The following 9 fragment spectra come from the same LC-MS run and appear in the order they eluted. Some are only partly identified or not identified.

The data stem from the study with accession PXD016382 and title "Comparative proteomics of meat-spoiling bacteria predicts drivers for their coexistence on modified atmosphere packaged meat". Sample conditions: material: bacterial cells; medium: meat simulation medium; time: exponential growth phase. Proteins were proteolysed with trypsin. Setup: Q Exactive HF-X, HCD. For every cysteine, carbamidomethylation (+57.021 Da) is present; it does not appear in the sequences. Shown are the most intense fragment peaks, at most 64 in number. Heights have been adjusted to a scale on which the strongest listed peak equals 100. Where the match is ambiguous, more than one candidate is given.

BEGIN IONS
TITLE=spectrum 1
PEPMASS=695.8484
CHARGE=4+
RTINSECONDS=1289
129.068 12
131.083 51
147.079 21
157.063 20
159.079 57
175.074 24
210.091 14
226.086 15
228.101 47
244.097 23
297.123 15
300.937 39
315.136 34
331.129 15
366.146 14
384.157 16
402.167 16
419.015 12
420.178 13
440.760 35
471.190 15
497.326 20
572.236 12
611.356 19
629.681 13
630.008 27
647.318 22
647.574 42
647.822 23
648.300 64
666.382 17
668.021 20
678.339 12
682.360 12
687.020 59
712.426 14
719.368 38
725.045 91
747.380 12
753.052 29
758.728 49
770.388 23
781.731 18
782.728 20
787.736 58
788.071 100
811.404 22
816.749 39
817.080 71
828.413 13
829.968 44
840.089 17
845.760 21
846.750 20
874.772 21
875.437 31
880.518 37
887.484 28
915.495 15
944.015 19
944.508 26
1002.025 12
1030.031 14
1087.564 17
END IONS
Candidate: ASSSSSTNGNGGN[Deamidated]GGGRPPKEPATNPPRK
Estimated probability: 70%
Alternatives: ASSSSSTNGN[Deamidated]GGNGGGRPPKEPATNPPRK [20%]; ASSSSSTN[Deamidated]GNGGNGGGRPPKEPATNPPRK [10%]
Protein: Serine protease (CKN69_02795, A0A2R8A4C0)
Ion assignments, assuming the first: 497.326 -> y4, 712.426 -> y6, 880.518 -> y8, 440.760 -> y8^2+, 666.382 -> y12^2+, 829.968 -> y16^2+, 887.484 -> y17^2+, 944.508 -> y19^2+, 630.008 -> y19^3+, 668.021 -> y20^3+, 1030.031 -> y21^2+, 725.045 -> y22^3+, 758.728 -> y23^3+, 787.736 -> y24^3+, 816.749 -> y25^3+, 845.760 -> y26^3+, 874.772 -> y27^3+, 159.079 -> b2, 420.178 -> b5, 228.101 -> b3-H2O, 315.136 -> b4-H2O, 402.167 -> b5-H2O, 131.083 -> a2, 147.079 -> internal SS-CO, 157.063 -> internal SS-H2O, 175.074 -> internal SS, 788.071 -> y24^3+ isotope, 817.080 -> y25^3+ isotope

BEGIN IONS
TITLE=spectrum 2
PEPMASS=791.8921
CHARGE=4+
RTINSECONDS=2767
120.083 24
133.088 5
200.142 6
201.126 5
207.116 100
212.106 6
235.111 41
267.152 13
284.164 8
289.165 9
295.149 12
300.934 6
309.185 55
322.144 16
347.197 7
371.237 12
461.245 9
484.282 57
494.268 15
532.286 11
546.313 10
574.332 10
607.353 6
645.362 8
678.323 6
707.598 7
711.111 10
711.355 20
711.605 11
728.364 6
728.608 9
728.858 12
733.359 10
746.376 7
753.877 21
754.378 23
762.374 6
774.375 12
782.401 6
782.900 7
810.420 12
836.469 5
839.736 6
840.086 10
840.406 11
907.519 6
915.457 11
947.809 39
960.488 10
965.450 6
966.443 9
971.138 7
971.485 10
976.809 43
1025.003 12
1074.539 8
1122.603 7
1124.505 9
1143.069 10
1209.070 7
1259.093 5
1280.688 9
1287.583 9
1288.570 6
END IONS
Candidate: SFSPNITMHVEGNEITFTRPNEDKENR with an M+2 precursor
Estimated probability: 85%
Alternatives: something unlisted [15%]
Protein: Large ribosomal subunit protein uL6 (rplF, A0A2R7ZUG4)
Ion assignments: 289.165 -> y2, 546.313 -> y4, 753.877 -> y12^2+, 810.420 -> y13^2+, 960.488 -> y16^2+, 1025.003 -> y17^2+, 1074.539 -> y18^2+, 1143.069 -> y19^2+, 762.374 -> y19^3+, 1259.093 -> y21^2+, 839.736 -> y21^3+, 915.457 -> y23^3+, 947.809 -> y24^3+, 976.809 -> y25^3+, 235.111 -> b2, 322.144 -> b3, 207.116 -> a2, 212.106 -> internal PN, 120.083 -> imm(F), 754.378 -> y12^2+ isotope

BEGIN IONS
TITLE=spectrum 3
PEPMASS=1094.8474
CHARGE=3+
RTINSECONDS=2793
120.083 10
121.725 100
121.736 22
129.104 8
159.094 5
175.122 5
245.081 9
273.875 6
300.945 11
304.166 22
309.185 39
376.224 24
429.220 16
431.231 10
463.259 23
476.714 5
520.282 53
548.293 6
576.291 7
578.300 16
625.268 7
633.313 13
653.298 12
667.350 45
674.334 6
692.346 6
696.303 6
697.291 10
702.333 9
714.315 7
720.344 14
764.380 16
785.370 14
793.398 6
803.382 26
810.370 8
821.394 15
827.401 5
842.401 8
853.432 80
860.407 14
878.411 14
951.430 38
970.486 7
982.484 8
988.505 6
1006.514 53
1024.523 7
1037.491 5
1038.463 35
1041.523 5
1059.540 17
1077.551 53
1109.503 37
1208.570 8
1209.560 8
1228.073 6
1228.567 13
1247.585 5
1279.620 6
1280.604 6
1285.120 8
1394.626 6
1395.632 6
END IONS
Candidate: EDINNGAISMN[Deamidated]GEKVESVDAVASPSNSFDER
Estimated probability: 50%
Alternatives: EDINNGAISMNGEKVESVDAVASPSNSFDER with an M+1 precursor [20%]; something unlisted [30%]
Ion assignments, assuming the first: 175.122 -> y1, 304.166 -> y2, 653.298 -> y5, 951.430 -> y8, 1038.463 -> y9, 1109.503 -> y10, 1208.570 -> y11, 1279.620 -> y12, 1394.626 -> y13, 1228.567 -> y23^2+, 245.081 -> b2, 714.315 -> b7, 827.401 -> b8, 625.268 -> b6-H2O, 696.303 -> b7-H2O, 697.291 -> b7-NH3, 810.370 -> b8-NH3, 120.083 -> imm(F), 1395.632 -> y13 isotope

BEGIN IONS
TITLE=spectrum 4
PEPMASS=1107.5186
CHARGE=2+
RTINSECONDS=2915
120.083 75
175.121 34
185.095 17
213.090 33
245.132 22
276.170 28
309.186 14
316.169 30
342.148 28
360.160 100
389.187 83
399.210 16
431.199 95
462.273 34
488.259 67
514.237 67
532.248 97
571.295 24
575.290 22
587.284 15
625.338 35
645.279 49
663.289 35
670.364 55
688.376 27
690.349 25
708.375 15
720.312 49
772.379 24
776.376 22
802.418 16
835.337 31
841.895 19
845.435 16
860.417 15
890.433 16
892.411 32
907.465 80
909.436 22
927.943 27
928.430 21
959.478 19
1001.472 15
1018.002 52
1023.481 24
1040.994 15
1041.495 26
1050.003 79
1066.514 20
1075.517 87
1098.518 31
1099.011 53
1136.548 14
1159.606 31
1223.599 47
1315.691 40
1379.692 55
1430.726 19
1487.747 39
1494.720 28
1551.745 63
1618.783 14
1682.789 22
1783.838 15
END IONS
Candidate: DPFATMGN[Deamidated]GVSLNHM[Oxidation]YSVTR
Estimated probability: 99%
Protein: Arginine deiminase (arcA, A0AAW8RAT9)
Ion assignments: 175.121 -> y1, 276.170 -> y2, 462.273 -> y4, 625.338 -> y5, 772.379 -> y6, 909.436 -> y7, 1023.481 -> y8, 1223.599 -> y10, 1379.692 -> y12, 690.349 -> y12^2+, 1494.720 -> y13, 1551.745 -> y14, 776.376 -> y14^2+, 1682.789 -> y15, 841.895 -> y15^2+, 1783.838 -> y16, 927.943 -> y17^2+, 1001.472 -> y18^2+, 1050.003 -> y19^2+, 213.090 -> b2, 360.160 -> b3, 431.199 -> b4, 532.248 -> b5, 663.289 -> b6, 720.312 -> b7, 835.337 -> b8, 708.375 -> y6-CH4SO, 845.435 -> y7-CH4SO, 959.478 -> y8-CH4SO, 1159.606 -> y10-CH4SO, 1315.691 -> y12-CH4SO, 1430.726 -> y13-CH4SO, 1487.747 -> y14-CH4SO, 1618.783 -> y15-CH4SO, 1018.002 -> y19-CH4SO^2+, 1040.994 -> y19-H2O^2+, 1041.495 -> y19-NH3^2+, 342.148 -> b3-H2O, 514.237 -> b5-H2O, 645.279 -> b6-H2O, 185.095 -> a2, 1075.517 -> p-CH4SO^2+, 1098.518 -> p-H2O^2+, 1099.011 -> p-NH3^2+, 245.132 -> internal PF, 316.169 -> internal PFA, 120.083 -> imm(F)

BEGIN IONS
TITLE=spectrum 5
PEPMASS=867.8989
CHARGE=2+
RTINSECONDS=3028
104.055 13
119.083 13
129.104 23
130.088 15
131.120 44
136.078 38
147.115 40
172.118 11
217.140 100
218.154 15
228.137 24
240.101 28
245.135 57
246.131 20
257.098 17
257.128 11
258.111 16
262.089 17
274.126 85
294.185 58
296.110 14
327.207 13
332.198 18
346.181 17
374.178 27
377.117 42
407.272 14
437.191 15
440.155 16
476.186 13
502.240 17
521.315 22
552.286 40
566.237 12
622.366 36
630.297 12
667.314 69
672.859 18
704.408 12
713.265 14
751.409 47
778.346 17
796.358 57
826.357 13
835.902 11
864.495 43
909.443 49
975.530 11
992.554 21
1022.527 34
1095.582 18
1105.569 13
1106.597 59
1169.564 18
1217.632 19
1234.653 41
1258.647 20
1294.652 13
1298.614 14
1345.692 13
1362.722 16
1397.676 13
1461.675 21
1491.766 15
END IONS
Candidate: LCYEM[Oxidation]LLEN[Deamidated]GYNAK
Estimated probability: 99%
Ion assignments: 147.115 -> y1, 218.154 -> y2, 332.198 -> y3, 552.286 -> y5, 667.314 -> y6, 796.358 -> y7, 909.443 -> y8, 1022.527 -> y9, 1169.564 -> y10, 1298.614 -> y11, 1461.675 -> y12, 274.126 -> b2, 437.191 -> b3, 566.237 -> b4, 826.357 -> b6, 129.104 -> y1-H2O, 130.088 -> y1-NH3, 778.346 -> y7-H2O, 1105.569 -> y10-CH4SO, 1397.676 -> y12-CH4SO, 246.131 -> a2, 835.902 -> p-CH4SO^2+, 440.155 -> internal YEM[Oxidation], 104.055 -> imm(M), 136.078 -> imm(Y)

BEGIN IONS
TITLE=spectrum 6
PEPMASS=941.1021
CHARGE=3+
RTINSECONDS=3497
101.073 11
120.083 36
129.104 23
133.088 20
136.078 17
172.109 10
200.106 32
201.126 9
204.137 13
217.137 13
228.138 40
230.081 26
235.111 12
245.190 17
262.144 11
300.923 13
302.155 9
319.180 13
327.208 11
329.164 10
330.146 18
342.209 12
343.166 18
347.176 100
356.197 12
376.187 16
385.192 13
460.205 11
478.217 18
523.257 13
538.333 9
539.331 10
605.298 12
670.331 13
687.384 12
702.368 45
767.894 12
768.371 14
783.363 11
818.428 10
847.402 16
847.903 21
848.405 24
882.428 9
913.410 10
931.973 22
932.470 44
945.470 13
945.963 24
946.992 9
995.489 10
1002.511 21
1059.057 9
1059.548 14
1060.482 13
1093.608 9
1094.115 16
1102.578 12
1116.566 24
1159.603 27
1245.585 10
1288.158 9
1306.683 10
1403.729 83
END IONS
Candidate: DFDKVYNLQTTDM[Oxidation]TAFNEFFNKD with an M+2 precursor
Estimated probability: 85%
Alternatives: something unlisted [15%]
Protein: Histidine--tRNA ligase (hisS, A0AAW8RCM8)
Ion assignments: 262.144 -> y2, 376.187 -> y3, 523.257 -> y4, 670.331 -> y5, 913.410 -> y7, 1060.482 -> y8, 605.298 -> b5, 768.371 -> b6, 995.489 -> b8, 235.111 -> a2, 101.073 -> imm(Q), 120.083 -> imm(F), 136.078 -> imm(Y)

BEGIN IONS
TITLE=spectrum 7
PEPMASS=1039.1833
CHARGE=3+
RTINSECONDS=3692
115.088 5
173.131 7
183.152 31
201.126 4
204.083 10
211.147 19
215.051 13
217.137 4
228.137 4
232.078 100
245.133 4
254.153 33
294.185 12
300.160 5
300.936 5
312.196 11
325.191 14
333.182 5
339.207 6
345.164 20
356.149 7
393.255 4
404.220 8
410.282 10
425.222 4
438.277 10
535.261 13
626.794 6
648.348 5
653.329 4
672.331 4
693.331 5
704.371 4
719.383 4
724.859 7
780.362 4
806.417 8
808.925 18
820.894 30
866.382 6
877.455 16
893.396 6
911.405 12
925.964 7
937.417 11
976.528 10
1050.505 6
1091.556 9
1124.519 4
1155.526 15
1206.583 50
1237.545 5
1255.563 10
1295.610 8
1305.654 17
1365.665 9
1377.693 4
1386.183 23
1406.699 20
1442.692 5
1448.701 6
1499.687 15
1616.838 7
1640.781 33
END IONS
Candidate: ACIPEESIHSMPFPITVN[Deamidated]DVASAIMAADK
Estimated probability: 99%
Protein: Glycerol dehydrogenase (gldA, A0A2R8A444)
Ion assignments: 333.182 -> y3, 404.220 -> y4, 535.261 -> y5, 648.348 -> y6, 719.383 -> y7, 806.417 -> y8, 877.455 -> y9, 976.528 -> y10, 1091.556 -> y11, 1206.583 -> y12, 1305.654 -> y13, 653.329 -> y13^2+, 1406.699 -> y14, 1616.838 -> y16, 808.925 -> y16^2+, 1386.183 -> y26^2+, 232.078 -> b2, 345.164 -> b3, 1124.519 -> b10, 1255.563 -> b11, 1499.687 -> b13, 1237.545 -> b11-H2O, 204.083 -> a2, 173.131 -> internal SI-CO, 183.152 -> internal IP-CO, 201.126 -> internal SI, 211.147 -> internal IP, 217.137 -> internal PF-CO, 245.133 -> internal PF, 294.185 -> internal PIT-H2O, 312.196 -> internal PIT, 356.149 -> internal PEE, 425.222 -> internal SIHS, 693.331 -> internal PEESIH

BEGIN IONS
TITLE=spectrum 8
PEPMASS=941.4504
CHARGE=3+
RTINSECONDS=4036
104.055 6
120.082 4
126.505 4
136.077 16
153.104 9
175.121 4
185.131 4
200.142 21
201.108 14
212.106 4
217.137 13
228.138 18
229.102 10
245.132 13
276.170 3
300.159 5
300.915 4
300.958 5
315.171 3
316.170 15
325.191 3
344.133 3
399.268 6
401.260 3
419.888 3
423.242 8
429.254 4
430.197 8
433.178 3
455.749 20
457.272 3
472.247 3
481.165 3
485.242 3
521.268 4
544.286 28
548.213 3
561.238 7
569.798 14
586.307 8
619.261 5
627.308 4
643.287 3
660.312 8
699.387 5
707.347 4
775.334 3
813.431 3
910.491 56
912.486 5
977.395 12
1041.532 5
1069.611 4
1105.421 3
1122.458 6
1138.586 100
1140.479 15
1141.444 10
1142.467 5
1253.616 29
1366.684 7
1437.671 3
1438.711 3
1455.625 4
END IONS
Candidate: NLSDMVDSDYPFAIDPMPNLYFTR with an M+1 precursor
Estimated probability: 99%
Protein: Arginine deiminase (arcA, A0AAW8RAT9)
Ion assignments: 175.121 -> y1, 276.170 -> y2, 423.242 -> y3, 586.307 -> y4, 699.387 -> y5, 813.431 -> y6, 910.491 -> y7, 455.749 -> y7^2+, 1041.532 -> y8, 521.268 -> y8^2+, 1138.586 -> y9, 569.798 -> y9^2+, 1253.616 -> y10, 627.308 -> y10^2+, 1366.684 -> y11, 228.138 -> b2, 315.171 -> b3, 430.197 -> b4, 561.238 -> b5, 660.312 -> b6, 775.334 -> b7, 977.395 -> b9, 1140.479 -> b10, 1455.625 -> b13, 643.287 -> b6-NH3, 1122.458 -> b10-H2O, 200.142 -> a2, 185.131 -> internal AI, 201.108 -> internal PM-CO, 212.106 -> internal PN, 217.137 -> internal PF-CO, 229.102 -> internal PM, 245.132 -> internal PF, 300.159 -> internal AID, 316.170 -> internal PFA, 325.191 -> internal PNL, 344.133 -> internal DPM, 429.254 -> internal PFAI, 433.178 -> internal SDMV, 481.165 -> internal DSDY, 544.286 -> internal PFAID, 104.055 -> imm(M), 120.082 -> imm(F), 136.077 -> imm(Y)

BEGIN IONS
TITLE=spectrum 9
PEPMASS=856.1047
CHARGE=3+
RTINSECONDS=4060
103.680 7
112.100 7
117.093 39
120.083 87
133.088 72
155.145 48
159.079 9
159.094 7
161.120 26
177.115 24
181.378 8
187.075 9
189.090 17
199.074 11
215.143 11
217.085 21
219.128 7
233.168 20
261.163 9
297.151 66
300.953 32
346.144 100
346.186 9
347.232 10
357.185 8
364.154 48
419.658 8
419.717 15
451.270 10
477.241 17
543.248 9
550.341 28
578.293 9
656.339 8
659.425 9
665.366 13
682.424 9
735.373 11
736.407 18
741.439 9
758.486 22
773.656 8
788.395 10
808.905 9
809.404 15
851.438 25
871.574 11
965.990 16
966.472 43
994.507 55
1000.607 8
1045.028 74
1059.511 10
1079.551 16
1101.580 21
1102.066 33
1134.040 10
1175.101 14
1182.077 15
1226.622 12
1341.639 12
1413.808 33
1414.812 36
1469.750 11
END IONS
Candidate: DTFITGGTGVFKDFLDDADVLYR with an M+1 precursor
Estimated probability: 99%
Protein: Dihydrofolate reductase (CKN69_10295, A0A2R8A0C8)
Ion assignments: 451.270 -> y3, 550.341 -> y4, 665.366 -> y5, 736.407 -> y6, 851.438 -> y7, 966.472 -> y8, 1079.551 -> y9, 1226.622 -> y10, 1341.639 -> y11, 1469.750 -> y12, 735.373 -> y12^2+, 808.905 -> y13^2+, 965.990 -> y17^2+, 994.507 -> y18^2+, 1045.028 -> y19^2+, 1101.580 -> y20^2+, 1175.101 -> y21^2+, 217.085 -> b2, 364.154 -> b3, 477.241 -> b4, 578.293 -> b5, 199.074 -> b2-H2O, 346.144 -> b3-H2O, 189.090 -> a2, 159.079 -> internal TG, 187.075 -> internal DA, 215.143 -> internal IT, 233.168 -> internal FI-CO, 261.163 -> internal FI, 120.083 -> imm(F), 809.404 -> y13^2+ isotope